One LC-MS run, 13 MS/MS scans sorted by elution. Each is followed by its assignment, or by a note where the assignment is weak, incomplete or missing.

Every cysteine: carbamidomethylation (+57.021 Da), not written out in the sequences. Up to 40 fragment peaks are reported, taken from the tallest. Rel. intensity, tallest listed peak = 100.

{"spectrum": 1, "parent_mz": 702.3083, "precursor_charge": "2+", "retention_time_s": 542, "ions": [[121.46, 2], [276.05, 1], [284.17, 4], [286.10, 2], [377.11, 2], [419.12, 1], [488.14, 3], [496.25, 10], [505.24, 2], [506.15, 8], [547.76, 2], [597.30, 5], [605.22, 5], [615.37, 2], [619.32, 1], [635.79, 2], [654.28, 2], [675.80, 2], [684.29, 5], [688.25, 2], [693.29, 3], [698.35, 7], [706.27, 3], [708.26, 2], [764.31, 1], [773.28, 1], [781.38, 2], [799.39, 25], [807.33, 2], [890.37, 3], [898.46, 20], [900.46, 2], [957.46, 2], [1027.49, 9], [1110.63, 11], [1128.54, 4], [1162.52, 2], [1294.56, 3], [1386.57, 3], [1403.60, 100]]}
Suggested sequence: DCTEVTTTPDHK (firm, 99%)
Share of listed intensity explained: 82%; Protein's organism: Periconia digitata; Neutral mass: 1402.602 Da
Identified fragments: y2 = 284.17 | b3 = 377.11 | b4-H2O = 488.14 | y4 = 496.25 | b4 = 506.15 | y5 = 597.30 | b5 = 605.22 | y11-H2O^2 = 635.79 | b6-H2O = 688.25 | prec-H2O^2 = 693.29 | y6 = 698.35 | b6 = 706.27 | y7-H2O = 781.38 | y7 = 799.39 | b7 = 807.33 | b8-H2O = 890.37 | y8 = 898.46 | y9 = 1027.49 | y10 = 1128.54 | prec = 1403.60

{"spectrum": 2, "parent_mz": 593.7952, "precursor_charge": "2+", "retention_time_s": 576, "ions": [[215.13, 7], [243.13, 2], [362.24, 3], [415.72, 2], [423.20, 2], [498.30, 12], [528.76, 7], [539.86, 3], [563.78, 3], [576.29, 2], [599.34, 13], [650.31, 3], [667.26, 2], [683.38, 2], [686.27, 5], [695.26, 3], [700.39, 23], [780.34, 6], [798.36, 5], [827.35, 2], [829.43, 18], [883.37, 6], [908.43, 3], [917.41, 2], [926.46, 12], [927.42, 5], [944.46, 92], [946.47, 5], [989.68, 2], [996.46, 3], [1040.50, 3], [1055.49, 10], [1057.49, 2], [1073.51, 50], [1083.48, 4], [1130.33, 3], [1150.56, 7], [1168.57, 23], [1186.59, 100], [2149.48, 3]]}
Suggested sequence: LEDETTHTLK (firm, 99%)
Share of listed intensity explained: 75%; Protein's organism: Periconia digitata; Neutral mass: 1185.576 Da
Identified fragments: a2 = 215.13 | b2 = 243.13 | y4 = 498.30 | y5 = 599.34 | y6 = 700.39 | y7 = 829.43 | y8-H2O = 926.46 | b8 = 927.42 | y8 = 944.46 | b9 = 1040.50 | y9-H2O = 1055.49 | y9 = 1073.51 | prec = 1186.59

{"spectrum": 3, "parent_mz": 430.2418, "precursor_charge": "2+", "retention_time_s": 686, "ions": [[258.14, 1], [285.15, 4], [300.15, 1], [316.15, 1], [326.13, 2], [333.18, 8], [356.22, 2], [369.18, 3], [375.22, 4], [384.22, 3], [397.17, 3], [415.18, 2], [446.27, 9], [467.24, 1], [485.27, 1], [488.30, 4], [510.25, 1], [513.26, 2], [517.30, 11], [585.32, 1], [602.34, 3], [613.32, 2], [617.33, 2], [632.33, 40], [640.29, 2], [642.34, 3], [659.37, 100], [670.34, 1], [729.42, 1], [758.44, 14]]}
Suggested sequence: TVGNLVEK (firm, 99%)
Share of listed intensity explained: 59%; Protein's organism: Periconia digitata; Neutral mass: 858.469 Da
Identified fragments: b3 = 258.14 | int GNL = 285.15 | y3 = 375.22 | int VGNL = 384.22 | b5 = 485.27 | y4 = 488.30 | y5-NH3 = 585.32 | y5 = 602.34 | y6-NH3 = 642.34 | y6 = 659.37 | y7 = 758.44

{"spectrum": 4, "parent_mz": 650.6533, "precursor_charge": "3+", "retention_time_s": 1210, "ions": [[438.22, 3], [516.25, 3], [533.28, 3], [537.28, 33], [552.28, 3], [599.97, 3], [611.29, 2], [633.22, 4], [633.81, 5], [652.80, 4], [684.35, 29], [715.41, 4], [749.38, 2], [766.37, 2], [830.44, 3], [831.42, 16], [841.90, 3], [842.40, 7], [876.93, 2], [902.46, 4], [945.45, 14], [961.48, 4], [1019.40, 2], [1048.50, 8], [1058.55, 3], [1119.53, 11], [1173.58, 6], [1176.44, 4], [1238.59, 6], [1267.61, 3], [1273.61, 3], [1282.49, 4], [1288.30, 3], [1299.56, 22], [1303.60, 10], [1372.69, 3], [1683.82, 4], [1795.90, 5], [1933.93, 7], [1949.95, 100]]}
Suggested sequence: GPLSSHPTPSSAFFPQHR (good, 90%)
Share of listed intensity explained: 64%; Protein's organism: Periconia digitata; Neutral mass: 1948.938 Da
Identified fragments: y4 = 537.28 | b13^2 = 633.81 | y5 = 684.35 | y6 = 831.42 | y15^2 = 841.90 | y15^2 isotope = 842.40 | y7 = 902.46 | b10 = 961.48 | b11 = 1048.50 | b12 = 1119.53 | y10 = 1173.58 | y16 = 1795.90 | prec = 1949.95

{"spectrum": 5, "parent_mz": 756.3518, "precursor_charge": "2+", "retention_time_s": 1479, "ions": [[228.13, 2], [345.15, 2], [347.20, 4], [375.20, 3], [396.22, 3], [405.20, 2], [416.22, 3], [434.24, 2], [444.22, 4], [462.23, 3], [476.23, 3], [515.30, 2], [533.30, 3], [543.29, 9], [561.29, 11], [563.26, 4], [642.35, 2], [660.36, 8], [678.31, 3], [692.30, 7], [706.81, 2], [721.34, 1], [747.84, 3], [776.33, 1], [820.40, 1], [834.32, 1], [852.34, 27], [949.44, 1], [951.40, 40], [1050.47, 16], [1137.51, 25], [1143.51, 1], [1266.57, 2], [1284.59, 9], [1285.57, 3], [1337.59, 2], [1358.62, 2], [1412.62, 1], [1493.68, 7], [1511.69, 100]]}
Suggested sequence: VGAFSVVCESAEEK (firm, 99%)
Share of listed intensity explained: 91%; Protein's organism: Periconia digitata; Neutral mass: 1510.689 Da
Identified fragments: b3 = 228.13 | b4 = 375.20 | y3 = 405.20 | a5 = 434.24 | b5-H2O = 444.22 | b5 = 462.23 | y4 = 476.23 | a6 = 533.30 | b6-H2O = 543.29 | b6 = 561.29 | y5 = 563.26 | b7-H2O = 642.35 | b7 = 660.36 | y12^2 = 678.31 | y6 = 692.30 | y13^2 = 706.81 | prec-NH3^2 = 747.84 | b8 = 820.40 | y7-H2O = 834.32 | y7 = 852.34 | b9 = 949.44 | y8 = 951.40 | y9 = 1050.47 | y10 = 1137.51 | y11-H2O = 1266.57 | y11 = 1284.59 | y12-H2O = 1337.59 | y13 = 1412.62 | prec = 1511.69

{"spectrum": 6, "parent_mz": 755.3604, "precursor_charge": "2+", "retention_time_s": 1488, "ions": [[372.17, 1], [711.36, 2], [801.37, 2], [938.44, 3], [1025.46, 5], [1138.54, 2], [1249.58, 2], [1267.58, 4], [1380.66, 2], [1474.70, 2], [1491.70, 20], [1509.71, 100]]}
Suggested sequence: ELELSHYNFTEK (good, 90%)
Share of listed intensity explained: 84%; Protein's organism: Periconia digitata; Neutral mass: 1508.706 Da
Identified fragments: b3 = 372.17 | y6 = 801.37 | y7 = 938.44 | y8 = 1025.46 | y9 = 1138.54 | y10-H2O = 1249.58 | y10 = 1267.58 | y11 = 1380.66 | prec = 1509.71

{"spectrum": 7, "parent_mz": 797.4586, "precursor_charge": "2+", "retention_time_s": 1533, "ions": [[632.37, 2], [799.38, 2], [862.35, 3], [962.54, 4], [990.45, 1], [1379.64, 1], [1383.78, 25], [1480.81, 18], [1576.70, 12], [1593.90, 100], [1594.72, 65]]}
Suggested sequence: IPPPVQPPTAPVPQR (tentative, 60%)
Neutral mass: 1592.903 Da
Identified fragments: b6 = 632.37 | y9 = 962.54 | y13 = 1383.78 | y14 = 1480.81 | prec = 1593.90

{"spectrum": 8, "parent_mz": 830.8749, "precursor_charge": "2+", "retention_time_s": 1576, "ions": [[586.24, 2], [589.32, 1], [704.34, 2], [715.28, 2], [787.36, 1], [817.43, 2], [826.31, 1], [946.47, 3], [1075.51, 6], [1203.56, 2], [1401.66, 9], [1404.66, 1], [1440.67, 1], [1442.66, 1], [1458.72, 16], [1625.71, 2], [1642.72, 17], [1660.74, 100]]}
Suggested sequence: SDGPTQEELDEALEK (firm, 99%)
Share of listed intensity explained: 88%; Protein's organism: Periconia digitata; Neutral mass: 1659.735 Da
Identified fragments: b6 = 586.24 | y5 = 589.32 | y6 = 704.34 | b7 = 715.28 | y14^2 = 787.36 | y7 = 817.43 | b8-H2O = 826.31 | y8 = 946.47 | y9 = 1075.51 | y10 = 1203.56 | y12 = 1401.66 | y13-H2O = 1440.67 | y13 = 1458.72 | prec = 1660.74

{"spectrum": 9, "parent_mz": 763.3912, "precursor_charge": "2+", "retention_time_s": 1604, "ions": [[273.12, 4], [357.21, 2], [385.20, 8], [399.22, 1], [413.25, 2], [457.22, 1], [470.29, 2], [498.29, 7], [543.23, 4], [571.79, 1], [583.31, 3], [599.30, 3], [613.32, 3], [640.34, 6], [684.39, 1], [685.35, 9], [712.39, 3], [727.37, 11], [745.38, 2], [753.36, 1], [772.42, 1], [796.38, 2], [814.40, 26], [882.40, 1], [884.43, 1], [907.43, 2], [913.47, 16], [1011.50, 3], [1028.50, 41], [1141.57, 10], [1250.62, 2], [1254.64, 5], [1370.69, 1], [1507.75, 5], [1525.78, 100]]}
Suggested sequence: GVDLIDVSSGGLHEK (firm, 99%)
Share of listed intensity explained: 85%; Protein's organism: Periconia digitata; Neutral mass: 1524.768 Da
Identified fragments: b4 = 385.20 | int DLID = 457.22 | a5 = 470.29 | b5 = 498.29 | y5 = 583.31 | b6 = 613.32 | y6 = 640.34 | a7 = 684.39 | y13^2 = 685.35 | b7 = 712.39 | y7 = 727.37 | y8 = 814.40 | y9 = 913.47 | y10 = 1028.50 | y11 = 1141.57 | b13 = 1250.62 | prec = 1525.78

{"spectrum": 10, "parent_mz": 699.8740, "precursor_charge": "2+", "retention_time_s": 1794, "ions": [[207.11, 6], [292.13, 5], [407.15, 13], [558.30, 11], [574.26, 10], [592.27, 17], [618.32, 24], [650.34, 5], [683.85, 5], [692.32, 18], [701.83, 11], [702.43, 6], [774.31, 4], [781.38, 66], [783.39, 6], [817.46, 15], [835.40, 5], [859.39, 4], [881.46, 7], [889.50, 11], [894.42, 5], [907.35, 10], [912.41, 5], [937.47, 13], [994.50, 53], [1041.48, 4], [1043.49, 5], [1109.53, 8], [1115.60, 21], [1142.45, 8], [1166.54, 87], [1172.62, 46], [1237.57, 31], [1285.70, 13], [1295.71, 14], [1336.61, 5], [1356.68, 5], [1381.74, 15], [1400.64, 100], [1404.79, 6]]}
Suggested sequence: NLGPEADELTVIK (tentative, 60%)
Neutral mass: 1397.733 Da
Identified fragments: y6 = 702.43 | y7 = 817.46

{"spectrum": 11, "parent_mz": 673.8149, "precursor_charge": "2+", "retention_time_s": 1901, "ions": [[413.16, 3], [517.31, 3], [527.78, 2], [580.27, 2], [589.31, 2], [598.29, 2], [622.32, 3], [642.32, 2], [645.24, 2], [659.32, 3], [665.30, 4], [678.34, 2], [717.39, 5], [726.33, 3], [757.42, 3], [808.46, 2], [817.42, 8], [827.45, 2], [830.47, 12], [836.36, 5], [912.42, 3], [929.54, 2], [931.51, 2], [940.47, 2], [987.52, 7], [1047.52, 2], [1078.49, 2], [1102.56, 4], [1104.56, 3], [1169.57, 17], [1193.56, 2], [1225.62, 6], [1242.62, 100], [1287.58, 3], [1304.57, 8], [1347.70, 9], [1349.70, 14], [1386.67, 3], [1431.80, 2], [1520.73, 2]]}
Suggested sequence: DEDGIDIAELEK (good, 90%)
Share of listed intensity explained: 10%; Protein's organism: Periconia digitata; Neutral mass: 1345.615 Da
Identified fragments: y5 = 589.31 | b6 = 645.24 | prec-NH3^2 = 665.30 | y7 = 817.42 | y9 = 987.52 | y10 = 1102.56

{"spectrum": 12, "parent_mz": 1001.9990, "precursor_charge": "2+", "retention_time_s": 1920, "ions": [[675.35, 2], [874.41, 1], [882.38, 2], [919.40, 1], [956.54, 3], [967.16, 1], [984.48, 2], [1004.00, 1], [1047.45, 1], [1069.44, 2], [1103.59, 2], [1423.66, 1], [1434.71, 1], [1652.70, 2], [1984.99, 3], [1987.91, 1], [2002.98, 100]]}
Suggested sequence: EPLQTSEDFPAISQAEIK (tentative, 60%)
Neutral mass: 2001.983 Da
Identified fragments: y6 = 675.35 | b8-H2O = 882.38 | y9 = 956.54 | b9 = 1047.45 | y10 = 1103.59 | y13 = 1434.71 | prec = 2002.98

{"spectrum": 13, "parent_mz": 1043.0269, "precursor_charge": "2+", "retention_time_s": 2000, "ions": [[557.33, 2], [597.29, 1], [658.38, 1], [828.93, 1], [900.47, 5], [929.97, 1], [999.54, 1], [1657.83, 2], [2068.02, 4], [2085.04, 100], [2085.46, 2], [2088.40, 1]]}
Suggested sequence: LNGGSPANFLDVGGGATPEAIK (good, 90%)
Share of listed intensity explained: 92%; Protein's organism: Periconia digitata; Neutral mass: 2084.039 Da
Identified fragments: y5 = 557.33 | b7 = 597.29 | y6 = 658.38 | y17^2 = 828.93 | y10 = 900.47 | y11 = 999.54 | prec = 2085.04

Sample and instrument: Source species: Periconia digitata. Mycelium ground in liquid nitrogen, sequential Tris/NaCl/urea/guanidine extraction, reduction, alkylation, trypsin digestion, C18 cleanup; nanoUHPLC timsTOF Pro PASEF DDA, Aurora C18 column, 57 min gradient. The sample: strain: Y3 (CNCM I-4278); material: mycelium. Proteolytic enzyme: trypsin. MS used: timsTOF Pro.